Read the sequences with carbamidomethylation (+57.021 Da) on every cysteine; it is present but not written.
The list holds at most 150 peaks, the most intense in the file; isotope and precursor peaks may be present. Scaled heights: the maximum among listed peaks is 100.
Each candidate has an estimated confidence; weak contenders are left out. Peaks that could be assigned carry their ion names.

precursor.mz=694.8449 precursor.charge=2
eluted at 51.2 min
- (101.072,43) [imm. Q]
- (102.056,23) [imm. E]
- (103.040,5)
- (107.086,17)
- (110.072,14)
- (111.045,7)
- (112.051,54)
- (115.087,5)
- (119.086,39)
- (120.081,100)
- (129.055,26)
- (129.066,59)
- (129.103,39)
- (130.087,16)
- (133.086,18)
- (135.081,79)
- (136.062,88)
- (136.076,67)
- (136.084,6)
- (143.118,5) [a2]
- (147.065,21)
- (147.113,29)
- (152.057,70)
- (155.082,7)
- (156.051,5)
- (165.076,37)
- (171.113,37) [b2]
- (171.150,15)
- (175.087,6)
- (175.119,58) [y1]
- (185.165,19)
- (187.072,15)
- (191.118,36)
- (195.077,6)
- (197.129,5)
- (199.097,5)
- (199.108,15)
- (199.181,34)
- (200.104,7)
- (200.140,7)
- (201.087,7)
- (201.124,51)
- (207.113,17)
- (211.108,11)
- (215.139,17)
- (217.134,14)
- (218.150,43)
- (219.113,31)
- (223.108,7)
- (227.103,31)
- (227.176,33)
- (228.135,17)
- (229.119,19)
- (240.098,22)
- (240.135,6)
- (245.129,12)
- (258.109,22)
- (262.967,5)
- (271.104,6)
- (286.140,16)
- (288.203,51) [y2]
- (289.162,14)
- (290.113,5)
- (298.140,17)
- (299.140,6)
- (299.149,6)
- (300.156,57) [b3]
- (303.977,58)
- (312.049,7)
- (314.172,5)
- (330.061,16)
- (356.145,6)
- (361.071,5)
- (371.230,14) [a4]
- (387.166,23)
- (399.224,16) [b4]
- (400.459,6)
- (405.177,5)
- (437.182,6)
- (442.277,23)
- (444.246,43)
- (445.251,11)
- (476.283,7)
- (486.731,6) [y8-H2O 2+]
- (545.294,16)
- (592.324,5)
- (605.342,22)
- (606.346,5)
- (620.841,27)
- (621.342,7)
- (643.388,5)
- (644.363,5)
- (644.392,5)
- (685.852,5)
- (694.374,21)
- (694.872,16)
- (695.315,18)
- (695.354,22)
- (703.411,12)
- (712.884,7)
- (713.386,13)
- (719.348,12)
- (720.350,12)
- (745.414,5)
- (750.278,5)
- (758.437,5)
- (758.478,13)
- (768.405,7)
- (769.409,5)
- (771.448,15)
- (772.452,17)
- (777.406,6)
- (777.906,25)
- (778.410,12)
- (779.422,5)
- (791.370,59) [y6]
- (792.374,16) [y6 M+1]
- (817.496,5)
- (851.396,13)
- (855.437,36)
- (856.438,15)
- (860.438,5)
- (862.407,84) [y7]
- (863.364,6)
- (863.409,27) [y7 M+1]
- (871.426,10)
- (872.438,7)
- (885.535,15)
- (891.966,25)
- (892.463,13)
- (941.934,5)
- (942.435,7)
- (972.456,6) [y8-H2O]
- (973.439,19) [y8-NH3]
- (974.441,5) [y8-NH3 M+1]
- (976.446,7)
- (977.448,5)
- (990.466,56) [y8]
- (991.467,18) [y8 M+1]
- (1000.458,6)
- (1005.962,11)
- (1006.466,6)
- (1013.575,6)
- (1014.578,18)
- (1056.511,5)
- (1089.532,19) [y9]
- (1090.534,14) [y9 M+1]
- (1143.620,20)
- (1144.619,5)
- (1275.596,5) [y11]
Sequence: LGEVQAGW(ox)EDLR
Confidence: 70%
Competing matches: -

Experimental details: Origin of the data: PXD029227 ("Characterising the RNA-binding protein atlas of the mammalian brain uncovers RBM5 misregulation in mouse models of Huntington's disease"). The sample derives from Mus musculus. Sample details: material: brain hemisphere dissociated cells; genotype: wild type (R6/2 littermate); treatment: UV cross-linked (254 nm); extract: oligo(dT) pull-down of RNA-bound peptides; method: Q Exactive HF, C18 nanoLC, DDA. Digestion enzyme: trypsin. Fragmentation mode: HCD.